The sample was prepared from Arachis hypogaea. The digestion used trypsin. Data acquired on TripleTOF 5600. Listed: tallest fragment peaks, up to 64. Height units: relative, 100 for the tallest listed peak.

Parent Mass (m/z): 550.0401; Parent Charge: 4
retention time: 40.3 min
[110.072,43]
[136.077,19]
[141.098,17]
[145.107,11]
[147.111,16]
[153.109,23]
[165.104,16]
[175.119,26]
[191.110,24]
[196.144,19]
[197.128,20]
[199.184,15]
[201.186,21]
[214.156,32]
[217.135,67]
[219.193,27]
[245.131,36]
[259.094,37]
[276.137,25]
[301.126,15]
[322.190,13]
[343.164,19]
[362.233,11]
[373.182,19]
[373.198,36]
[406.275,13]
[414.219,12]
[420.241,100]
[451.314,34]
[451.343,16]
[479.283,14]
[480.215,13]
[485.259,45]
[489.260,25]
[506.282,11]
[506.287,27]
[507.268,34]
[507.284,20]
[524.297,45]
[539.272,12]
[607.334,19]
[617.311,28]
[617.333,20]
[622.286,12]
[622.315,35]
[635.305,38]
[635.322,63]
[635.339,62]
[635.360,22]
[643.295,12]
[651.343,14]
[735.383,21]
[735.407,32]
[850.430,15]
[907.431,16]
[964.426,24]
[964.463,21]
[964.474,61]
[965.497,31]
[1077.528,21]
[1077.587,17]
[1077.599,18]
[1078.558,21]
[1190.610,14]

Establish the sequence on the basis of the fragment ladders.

The precursor at m/z 550.0401 with charge 4+ has a neutral mass of 2196.131 Da.

y series, read from the C-terminus, starting from water plus a proton (19.018):
y1 175.119: +156.101 = R
y2 322.190: +147.071 = F
y3 485.259: +163.069 = Y
y4 622.315: +137.056 = H
y5 735.383: +113.068 = L/I
y6 850.430: +115.047 = D
y(n) 964.463: +114.033 = a gap consistent with N, or G + G
y(n) 1077.528: +113.065 = L/I
y(n) 1190.610: +113.082 = L/I
Gap from the last y ion to MH+: 1006.53 = unidentified residues

From the N-terminus, the b series, with one proton (1.007) as its origin:
b1 420.241: +419.234 = D with the terminal +304.21
b2 507.268: +87.027 = S
b3 635.322: +128.054 = Q

From b 635.322, y 1190.610 and the neutral mass: 372.21 = unidentified residues

Sequence with mass gaps: (+304.21)-DSQ[372.21 Da]LL[114.033 Da]DLHYFR. Mass does not tell L from I, so L stands for either.

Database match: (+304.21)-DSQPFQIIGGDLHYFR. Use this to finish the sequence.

The gap of 372.21 is PFQ, calculated 372.180.
The gap of 114.033 is GG, calculated 114.043.
The whole peptide comes to 2196.127 Da, against 2196.131 measured.

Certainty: secure, 99%
Assignments: 175.119 [y1] | 322.190 [y2] | 485.259 [y3] | 622.315 [y4] | 735.383 [y5] | 850.430 [y6] | 907.431 [y7] | 964.463 [y8] | 1077.528 [y9] | 539.272 [y9^2+] | 1190.610 [y10] | 489.260 [y12^3+] | 420.241 [b1] | 507.268 [b2] | 635.322 [b3] | 651.343 [y11-17^2+] | 617.311 [b3-18] | 479.283 [a2] | 607.334 [a3] | 343.164 [internal IGGD] | 110.072 [immonium H] | 136.077 [immonium Y]